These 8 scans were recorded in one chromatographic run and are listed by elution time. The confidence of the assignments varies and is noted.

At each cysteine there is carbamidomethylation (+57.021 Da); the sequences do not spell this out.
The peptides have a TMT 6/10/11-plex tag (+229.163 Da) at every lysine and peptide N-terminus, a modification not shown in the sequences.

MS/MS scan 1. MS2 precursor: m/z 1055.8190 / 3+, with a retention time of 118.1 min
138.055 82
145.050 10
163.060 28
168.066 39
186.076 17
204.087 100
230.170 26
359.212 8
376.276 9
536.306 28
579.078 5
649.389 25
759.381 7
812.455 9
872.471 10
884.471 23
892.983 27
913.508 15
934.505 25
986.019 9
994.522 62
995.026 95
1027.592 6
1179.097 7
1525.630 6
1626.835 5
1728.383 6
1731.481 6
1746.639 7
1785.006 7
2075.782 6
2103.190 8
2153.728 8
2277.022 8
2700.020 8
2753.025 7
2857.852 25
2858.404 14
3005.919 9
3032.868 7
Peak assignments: 138.06 HexNAc fragment oxonium; 168.07 HexNAc-2H2O oxonium; 186.08 HexNAc-H2O oxonium; 204.09 HexNAc oxonium; 230.17 tag ion; 359.21 b1; 376.28 y1; 536.31 y2; 649.39 y3; 759.38 b5; 812.46 y4; 872.47 b6; 892.98 Y0²⁺; 913.51 y5; 994.52 Y1²⁺; 995.03 Y1²⁺+i
Likeliest peptide: EASQN[Glycan:HexNAc2Hex6]ITYICK with an M+2 precursor [90%]
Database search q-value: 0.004; Source protein: Collagen alpha-2(V) chain (COL5A2, P05997); Location: 1396-1406

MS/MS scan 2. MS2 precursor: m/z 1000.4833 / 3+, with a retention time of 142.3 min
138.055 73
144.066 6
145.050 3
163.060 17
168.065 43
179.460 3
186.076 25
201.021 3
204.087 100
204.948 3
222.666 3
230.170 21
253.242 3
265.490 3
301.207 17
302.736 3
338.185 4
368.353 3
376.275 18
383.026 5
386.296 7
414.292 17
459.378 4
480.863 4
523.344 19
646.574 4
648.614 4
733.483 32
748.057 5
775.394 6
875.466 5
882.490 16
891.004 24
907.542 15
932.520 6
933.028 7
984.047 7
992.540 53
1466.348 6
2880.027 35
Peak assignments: 138.06 HexNAc fragment oxonium; 144.07 HexNAc fragment oxonium; 168.07 HexNAc-2H2O oxonium; 186.08 HexNAc-H2O oxonium; 204.09 HexNAc oxonium; 230.17 tag ion; 301.21 b1; 376.28 y1; 386.30 a2; 414.29 b2; 523.34 y2; 733.48 y4; 775.39 b5; 891.00 Y0²⁺; 907.54 y6; 992.54 Y1²⁺
Likeliest peptide: ALSCN[Glycan:HexNAc2Hex5]VSSPIFK with an M+2 precursor [90%]
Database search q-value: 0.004; Source protein: Integrin alpha-L (ITGAL, P20701); Location: 858-869

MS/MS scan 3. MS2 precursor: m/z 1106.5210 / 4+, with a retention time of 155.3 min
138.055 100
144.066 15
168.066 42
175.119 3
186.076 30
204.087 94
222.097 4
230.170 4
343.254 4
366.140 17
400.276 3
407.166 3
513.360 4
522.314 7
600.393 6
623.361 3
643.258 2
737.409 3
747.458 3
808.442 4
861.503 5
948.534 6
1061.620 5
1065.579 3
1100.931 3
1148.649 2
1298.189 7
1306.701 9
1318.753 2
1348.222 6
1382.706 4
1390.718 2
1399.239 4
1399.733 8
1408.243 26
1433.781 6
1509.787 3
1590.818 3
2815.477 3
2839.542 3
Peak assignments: 138.06 HexNAc fragment oxonium; 144.07 HexNAc fragment oxonium; 168.07 HexNAc-2H2O oxonium; 175.12 y1; 186.08 HexNAc-H2O oxonium; 204.09 HexNAc oxonium; 230.17 tag ion; 343.25 b1; 366.14 HexHexNAc oxonium; 400.28 b2; 513.36 b3; 522.31 y4; 600.39 b4; 623.36 y5; 737.41 y6; 747.46 b5; 808.44 y7; 861.50 b6; 948.53 b7; 1061.62 b8; 1065.58 y10; 1148.65 b9; 1306.70 Y0²⁺; 1318.75 b11; 1408.24 Y1²⁺; 1433.78 b12; 1509.79 Y2²⁺; 1590.82 Y3²⁺; 2815.48 Y1
Likeliest peptide: LGLSFNSISAVDNGSLANTPHLR with an N-glycan of about 1810 Da, composition not settled, taking the precursor as the M+1 isotope peak [90%]

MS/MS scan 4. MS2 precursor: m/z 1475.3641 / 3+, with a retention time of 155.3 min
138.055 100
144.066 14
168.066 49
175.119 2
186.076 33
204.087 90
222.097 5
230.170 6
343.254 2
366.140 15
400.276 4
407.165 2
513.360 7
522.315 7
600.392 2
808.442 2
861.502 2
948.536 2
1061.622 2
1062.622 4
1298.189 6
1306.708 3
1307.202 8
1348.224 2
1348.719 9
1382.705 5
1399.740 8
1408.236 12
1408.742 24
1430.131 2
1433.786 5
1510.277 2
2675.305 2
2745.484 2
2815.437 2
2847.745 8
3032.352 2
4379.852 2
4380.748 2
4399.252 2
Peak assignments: 138.06 HexNAc fragment oxonium; 144.07 HexNAc fragment oxonium; 168.07 HexNAc-2H2O oxonium; 175.12 y1; 186.08 HexNAc-H2O oxonium; 204.09 HexNAc oxonium; 230.17 tag ion; 343.25 b1; 366.14 HexHexNAc oxonium; 400.28 b2; 513.36 b3; 522.32 y4; 600.39 b4; 808.44 y7; 861.50 b6; 948.54 b7; 1061.62 b8; 1306.71 Y0²⁺; 1307.20 Y0²⁺+i; 1408.24 Y1²⁺; 1408.74 Y1²⁺+i; 1433.79 b12
Likeliest peptide: LGLSFNSISAVDNGSLANTPHLR plus an N-glycan near 1810 Da; its composition is open, taking the precursor as the M+2 isotope peak [90%]

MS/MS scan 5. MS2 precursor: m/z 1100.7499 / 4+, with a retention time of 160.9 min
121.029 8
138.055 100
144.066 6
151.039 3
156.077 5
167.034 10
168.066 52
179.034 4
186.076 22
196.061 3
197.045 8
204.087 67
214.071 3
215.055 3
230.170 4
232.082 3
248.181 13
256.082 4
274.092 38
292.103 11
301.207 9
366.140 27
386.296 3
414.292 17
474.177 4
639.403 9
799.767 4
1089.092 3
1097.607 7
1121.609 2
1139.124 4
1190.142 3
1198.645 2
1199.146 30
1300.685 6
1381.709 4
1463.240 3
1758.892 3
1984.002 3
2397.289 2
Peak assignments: -
Likeliest peptide: unassigned

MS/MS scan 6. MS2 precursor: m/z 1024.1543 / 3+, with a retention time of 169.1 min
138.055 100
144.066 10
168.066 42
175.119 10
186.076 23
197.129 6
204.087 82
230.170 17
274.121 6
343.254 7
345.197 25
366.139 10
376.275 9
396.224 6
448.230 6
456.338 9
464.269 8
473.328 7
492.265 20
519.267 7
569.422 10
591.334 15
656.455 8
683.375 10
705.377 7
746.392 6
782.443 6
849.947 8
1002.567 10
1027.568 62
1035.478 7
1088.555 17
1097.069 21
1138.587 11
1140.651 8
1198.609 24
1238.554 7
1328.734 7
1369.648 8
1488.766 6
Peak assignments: 138.06 HexNAc fragment oxonium; 144.07 HexNAc fragment oxonium; 168.07 HexNAc-2H2O oxonium; 175.12 y1; 186.08 HexNAc-H2O oxonium; 204.09 HexNAc oxonium; 230.17 tag ion; 274.12 int(SW); 345.20 b1; 366.14 HexHexNAc oxonium; 396.22 int(PALN); 448.23 y3; 464.27 a2; 492.27 b2; 519.27 y4; 591.33 b3; 705.38 b4; 746.39 y6; 1027.57 y9; 1035.48 b7-H2O; 1097.07 Y0²⁺; 1140.65 y10; 1198.61 Y1²⁺; 1328.73 y12; 1488.77 y13
Likeliest peptide: DFVNCSTLPALNLASWR, glycosylated (about 876 Da of glycan, composition uncertain), taking the precursor as the M+1 isotope peak [90%]

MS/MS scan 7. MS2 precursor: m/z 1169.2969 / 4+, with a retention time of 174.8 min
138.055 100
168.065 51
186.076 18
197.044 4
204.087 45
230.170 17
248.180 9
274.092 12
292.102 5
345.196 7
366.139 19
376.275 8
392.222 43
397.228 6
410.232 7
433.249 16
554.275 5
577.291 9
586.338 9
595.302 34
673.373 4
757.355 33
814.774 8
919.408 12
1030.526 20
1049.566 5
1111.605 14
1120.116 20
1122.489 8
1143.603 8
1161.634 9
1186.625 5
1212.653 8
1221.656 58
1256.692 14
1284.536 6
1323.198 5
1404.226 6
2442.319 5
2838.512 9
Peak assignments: 138.06 HexNAc fragment oxonium; 168.07 HexNAc-2H2O oxonium; 186.08 HexNAc-H2O oxonium; 204.09 HexNAc oxonium; 230.17 tag ion; 274.09 NeuAc-H2O oxonium; 292.10 NeuAc oxonium; 345.20 b1; 366.14 HexHexNAc oxonium; 376.28 y1; 586.34 b3; 673.37 b4; 814.77 Y1³⁺; 1030.53 b7; 1120.12 Y0²⁺; 1143.60 b8; 1221.66 Y1²⁺; 1256.69 b9; 1323.20 Y2²⁺; 1404.23 Y3²⁺; 2442.32 Y1
Likeliest peptide: DLQSLEDILHQVENK with an N-glycan of about 2434 Da, composition not settled, taking the precursor as the M+1 isotope peak [90%]

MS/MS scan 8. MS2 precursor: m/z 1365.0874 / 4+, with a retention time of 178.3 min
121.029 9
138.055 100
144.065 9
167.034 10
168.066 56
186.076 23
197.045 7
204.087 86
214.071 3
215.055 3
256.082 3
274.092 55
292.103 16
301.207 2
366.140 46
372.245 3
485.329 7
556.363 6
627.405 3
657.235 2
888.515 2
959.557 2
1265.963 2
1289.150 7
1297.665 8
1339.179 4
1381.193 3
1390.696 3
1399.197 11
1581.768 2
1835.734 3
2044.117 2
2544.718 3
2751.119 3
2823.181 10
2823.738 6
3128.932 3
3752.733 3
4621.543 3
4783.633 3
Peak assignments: 138.06 HexNAc fragment oxonium; 144.07 HexNAc fragment oxonium; 168.07 HexNAc-2H2O oxonium; 186.08 HexNAc-H2O oxonium; 204.09 HexNAc oxonium; 274.09 NeuAc-H2O oxonium; 292.10 NeuAc oxonium; 301.21 b1; 366.14 HexHexNAc oxonium; 372.25 b2; 485.33 b3; 556.36 b4; 627.41 b5; 657.24 HexHexNAcNeuAc oxonium; 888.52 b7; 959.56 b8; 1399.20 Y1²⁺; 1581.77 Y3²⁺
Likeliest peptide: AALAAFNAQNN[Glycan:HexNAc5Hex6NeuAc3]GSNFQLEEISR with an M+2 precursor [90%]
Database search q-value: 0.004; Source protein: Alpha-2-HS-glycoprotein (AHSG, P02765); Location: 166-187

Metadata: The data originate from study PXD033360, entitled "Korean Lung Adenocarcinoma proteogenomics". Material from Homo sapiens was analysed. The digest was prepared with trypsin. MS instrument: Q Exactive | fragmentation: HCD.